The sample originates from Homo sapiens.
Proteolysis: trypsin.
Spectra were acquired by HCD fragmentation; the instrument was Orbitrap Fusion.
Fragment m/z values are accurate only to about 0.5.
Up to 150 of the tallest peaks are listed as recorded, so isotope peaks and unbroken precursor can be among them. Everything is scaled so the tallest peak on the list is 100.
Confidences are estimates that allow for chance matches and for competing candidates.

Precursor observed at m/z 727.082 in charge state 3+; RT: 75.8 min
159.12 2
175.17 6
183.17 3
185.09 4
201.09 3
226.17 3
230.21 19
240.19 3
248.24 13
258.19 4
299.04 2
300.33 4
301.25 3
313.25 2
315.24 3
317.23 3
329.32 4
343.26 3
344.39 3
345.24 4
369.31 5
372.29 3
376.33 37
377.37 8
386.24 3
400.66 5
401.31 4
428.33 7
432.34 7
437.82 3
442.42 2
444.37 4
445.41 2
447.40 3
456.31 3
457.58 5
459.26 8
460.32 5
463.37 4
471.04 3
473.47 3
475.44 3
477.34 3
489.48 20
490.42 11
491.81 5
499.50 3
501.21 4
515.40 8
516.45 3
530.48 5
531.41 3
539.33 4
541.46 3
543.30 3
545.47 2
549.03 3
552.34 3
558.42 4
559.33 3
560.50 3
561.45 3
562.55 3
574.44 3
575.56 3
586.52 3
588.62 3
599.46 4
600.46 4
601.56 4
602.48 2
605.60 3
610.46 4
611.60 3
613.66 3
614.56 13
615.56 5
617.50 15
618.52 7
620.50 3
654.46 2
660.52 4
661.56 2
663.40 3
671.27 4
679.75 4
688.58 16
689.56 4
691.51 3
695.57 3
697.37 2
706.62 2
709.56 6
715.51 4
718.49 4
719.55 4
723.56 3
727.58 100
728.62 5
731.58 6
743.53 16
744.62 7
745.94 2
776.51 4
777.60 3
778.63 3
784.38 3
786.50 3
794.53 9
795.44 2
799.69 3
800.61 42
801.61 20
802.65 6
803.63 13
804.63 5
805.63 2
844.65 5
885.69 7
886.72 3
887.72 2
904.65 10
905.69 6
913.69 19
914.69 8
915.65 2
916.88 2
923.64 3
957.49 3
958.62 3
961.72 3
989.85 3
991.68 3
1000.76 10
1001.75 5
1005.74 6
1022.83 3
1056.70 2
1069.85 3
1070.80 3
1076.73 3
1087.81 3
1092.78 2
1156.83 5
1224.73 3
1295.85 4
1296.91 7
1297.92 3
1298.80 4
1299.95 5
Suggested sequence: (tmt)-VVSVEGLSSSTTDAQLK(tmt), probability 99%
Mods: a TMT 6/10/11-plex tag on the N-terminus and a TMT 6/10/11-plex tag on K17 | Elemental formula: C88[13C]8H165N21[15N]2O33 | Calculated mass: 2178.2149 Da | Explained intensity: 38% | Bond coverage: 16 of 16 | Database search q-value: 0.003 | From protein: RNA-binding protein 33 (RBM33, Q96EV2) | Location: 1099-1115 | Species: Homo sapiens | Measured neutral mass: 2178.224 Da
Peak identities: 329.32 -> b1, 376.33 -> y1, 377.37 -> y1 isotope, 428.33 -> b2, 489.48 -> y2, 501.21 -> b8++, 515.40 -> b3, 516.45 -> b3 isotope, 600.46 -> y3-NH3, 614.56 -> b4, 615.56 -> b4 isotope, 617.50 -> y3, 618.52 -> y3 isotope, 688.58 -> y4, 689.56 -> y4 isotope, 743.53 -> b5, 744.62 -> b5 isotope, 800.61 -> b6, 801.61 -> b6 isotope, 803.63 -> y5, 804.63 -> y5 isotope, 885.69 -> a7, 904.65 -> y6, 905.69 -> y6 isotope, 913.69 -> b7, 914.69 -> b7 isotope, 1000.76 -> b8, 1001.75 -> b8 isotope, 1005.74 -> y7, 1087.81 -> b9, 1092.78 -> y8